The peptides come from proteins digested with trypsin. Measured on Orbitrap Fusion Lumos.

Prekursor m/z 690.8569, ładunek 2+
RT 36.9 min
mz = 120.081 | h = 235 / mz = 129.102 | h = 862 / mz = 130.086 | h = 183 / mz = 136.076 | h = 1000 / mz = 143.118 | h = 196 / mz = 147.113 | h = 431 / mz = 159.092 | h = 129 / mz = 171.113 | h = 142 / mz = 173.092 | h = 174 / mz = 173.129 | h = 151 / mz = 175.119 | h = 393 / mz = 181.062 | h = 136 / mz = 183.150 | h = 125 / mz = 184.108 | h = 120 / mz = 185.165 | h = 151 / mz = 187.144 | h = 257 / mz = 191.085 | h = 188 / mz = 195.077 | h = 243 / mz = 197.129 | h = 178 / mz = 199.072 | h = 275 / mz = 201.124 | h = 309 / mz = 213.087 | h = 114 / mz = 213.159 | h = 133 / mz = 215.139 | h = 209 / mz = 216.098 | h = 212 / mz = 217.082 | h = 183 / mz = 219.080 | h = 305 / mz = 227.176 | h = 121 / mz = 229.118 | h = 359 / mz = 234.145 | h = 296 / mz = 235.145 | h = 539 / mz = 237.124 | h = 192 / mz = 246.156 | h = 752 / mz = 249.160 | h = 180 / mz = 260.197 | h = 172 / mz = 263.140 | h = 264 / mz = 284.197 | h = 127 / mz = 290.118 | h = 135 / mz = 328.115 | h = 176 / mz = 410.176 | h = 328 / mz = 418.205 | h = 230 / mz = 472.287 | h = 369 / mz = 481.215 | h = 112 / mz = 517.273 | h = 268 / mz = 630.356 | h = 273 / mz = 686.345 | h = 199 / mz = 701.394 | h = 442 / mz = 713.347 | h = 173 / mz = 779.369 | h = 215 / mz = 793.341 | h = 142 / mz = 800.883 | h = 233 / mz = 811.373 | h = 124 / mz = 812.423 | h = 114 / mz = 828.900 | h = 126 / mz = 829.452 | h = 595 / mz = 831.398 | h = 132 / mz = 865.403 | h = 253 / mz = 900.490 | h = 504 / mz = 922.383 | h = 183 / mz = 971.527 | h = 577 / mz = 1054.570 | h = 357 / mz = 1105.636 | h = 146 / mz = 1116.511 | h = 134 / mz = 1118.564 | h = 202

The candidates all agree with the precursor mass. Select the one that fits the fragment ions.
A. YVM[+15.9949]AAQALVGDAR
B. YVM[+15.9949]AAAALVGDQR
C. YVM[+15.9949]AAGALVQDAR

It's A: YVM[+15.9949]AAQALVGDAR. Counting the matched b and y ions gives 13 for A, 9 for B and 10 for C.

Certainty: good, 90%
Identified fragments: {"imm Y": 136.076, "y1": 175.119, "a2": 235.145, "y2": 246.156, "b2": 263.140, "int(ALV)": 284.197, "int(M[+15.9949]AA)": 290.118, "b3": 410.176, "y4": 418.205, "b4": 481.215, "y5": 517.273, "y6": 630.356, "y7": 701.394, "y8-NH3": 812.423, "y8": 829.452, "y9": 900.490, "y10": 971.527, "y11-CH4SO": 1054.570, "y11": 1118.564}